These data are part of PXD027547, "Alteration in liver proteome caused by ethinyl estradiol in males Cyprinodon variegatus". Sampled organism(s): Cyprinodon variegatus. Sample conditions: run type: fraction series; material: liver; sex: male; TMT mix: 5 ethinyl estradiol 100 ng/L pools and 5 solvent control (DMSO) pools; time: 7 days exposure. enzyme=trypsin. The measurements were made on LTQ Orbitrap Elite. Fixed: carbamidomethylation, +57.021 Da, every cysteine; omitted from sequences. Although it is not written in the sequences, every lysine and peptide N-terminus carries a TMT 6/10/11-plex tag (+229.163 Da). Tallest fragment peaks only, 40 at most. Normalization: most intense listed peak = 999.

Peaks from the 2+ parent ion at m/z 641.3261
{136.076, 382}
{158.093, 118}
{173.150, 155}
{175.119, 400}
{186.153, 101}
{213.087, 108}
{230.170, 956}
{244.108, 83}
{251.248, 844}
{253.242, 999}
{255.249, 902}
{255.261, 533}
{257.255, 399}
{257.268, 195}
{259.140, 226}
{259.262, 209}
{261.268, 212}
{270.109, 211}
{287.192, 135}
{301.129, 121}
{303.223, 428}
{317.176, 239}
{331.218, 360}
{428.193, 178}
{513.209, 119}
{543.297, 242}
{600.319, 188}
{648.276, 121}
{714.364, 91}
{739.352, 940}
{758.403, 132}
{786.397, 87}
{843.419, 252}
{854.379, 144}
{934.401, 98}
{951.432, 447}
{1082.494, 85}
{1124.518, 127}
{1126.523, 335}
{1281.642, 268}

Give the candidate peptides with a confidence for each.
TPDGWGYTR [99%]

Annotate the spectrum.
230.170	intact tag
739.352	y6
951.432	y8
303.223	a1
175.119	y1
136.076	imm(Y)
331.218	b1
1281.642	prec
843.419	b6
543.297	b3
259.140	y2-NH3
270.109	int(PDG)
600.319	b4
854.379	y7
758.403	a5
301.129	int(GWG)
513.209	int(PDGWG)
158.093	y1-NH3
934.401	y8-NH3
786.397	b5

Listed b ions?
b1, b3, b4, b5 and b6.